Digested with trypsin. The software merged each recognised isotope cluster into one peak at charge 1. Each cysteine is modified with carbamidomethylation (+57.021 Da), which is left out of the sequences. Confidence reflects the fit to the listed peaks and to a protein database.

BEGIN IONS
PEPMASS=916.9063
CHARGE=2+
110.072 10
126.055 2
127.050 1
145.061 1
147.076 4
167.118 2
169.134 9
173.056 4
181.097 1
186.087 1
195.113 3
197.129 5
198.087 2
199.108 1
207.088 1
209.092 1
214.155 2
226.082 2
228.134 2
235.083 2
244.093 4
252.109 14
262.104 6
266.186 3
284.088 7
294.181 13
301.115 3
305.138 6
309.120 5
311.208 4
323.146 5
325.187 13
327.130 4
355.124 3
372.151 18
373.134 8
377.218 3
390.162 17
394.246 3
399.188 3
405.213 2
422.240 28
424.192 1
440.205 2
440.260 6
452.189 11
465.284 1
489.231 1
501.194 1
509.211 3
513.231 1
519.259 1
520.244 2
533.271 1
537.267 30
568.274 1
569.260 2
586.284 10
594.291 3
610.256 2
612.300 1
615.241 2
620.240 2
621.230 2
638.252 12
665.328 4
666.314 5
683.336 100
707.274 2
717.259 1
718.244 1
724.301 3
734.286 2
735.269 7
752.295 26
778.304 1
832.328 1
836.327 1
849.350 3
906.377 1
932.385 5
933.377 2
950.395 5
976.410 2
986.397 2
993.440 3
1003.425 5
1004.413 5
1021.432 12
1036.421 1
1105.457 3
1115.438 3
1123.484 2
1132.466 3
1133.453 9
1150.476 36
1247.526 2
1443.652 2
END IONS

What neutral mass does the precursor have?
1831.798 Da, found by subtracting 1.00728 from the m/z and multiplying the difference by 2.

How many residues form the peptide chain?
18 amino acid residues.

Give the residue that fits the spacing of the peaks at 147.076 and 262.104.
Measured gap 115.028 versus residue mass 115.027: a match to asparagine (N) with deamidation.

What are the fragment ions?
imm(H) 110.07
int(N[Deamidated]G-CO) 145.06
y2 147.08
int(PP-CO) 167.12
int(PV-CO) 169.13
int(N[Deamidated]G) 173.06
int(PT-H2O) 181.10
int(NA) 186.09
int(PP) 195.11
int(PV) 197.13
int(PT) 199.11
int(VQ) 228.13
b2-NH3 235.08
y3-H2O 244.09
b2 252.11
y3 262.10
int(PPV) 294.18
int(GEN) 301.12
b3-H2O 305.14
b3 323.15
int(PVQ) 325.19
y4-H2O 372.15
y4-NH3 373.13
y4 390.16
int(PTAE) 399.19
int(PPVQ) 422.24
a4 424.19
b4 452.19
y5 489.23
b5 509.21
int(PPVQN[Deamidated]) 537.27
y6-NH3 569.26
y6 586.28
int(PPVQN[Deamidated]G) 594.29
a6 610.26
b6-H2O 620.24
b6-NH3 621.23
b6 638.25
y7-NH3 666.31
y7 683.34
a7 724.30
b7-H2O 734.29
b7-NH3 735.27
b7 752.30
b8-NH3 832.33
b8 849.35
b9-H2O 932.39
b9-NH3 933.38
b9 950.40
a10 993.44
b10-H2O 1003.43
b10-NH3 1004.41
b10 1021.43
b11-H2O 1132.47
b11-NH3 1133.45
b11 1150.48
b12 1247.53
b14 1443.65

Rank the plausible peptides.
{"HNAEGENPTAEPPVQN[Deamidated]GA": "firm"}

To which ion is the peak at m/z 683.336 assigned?
mz=683.336; ion=y7; description=the last 7 residues (PPVQNGA), charge 1+

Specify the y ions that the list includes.
y2, y3, y4, y5, y6 and y7.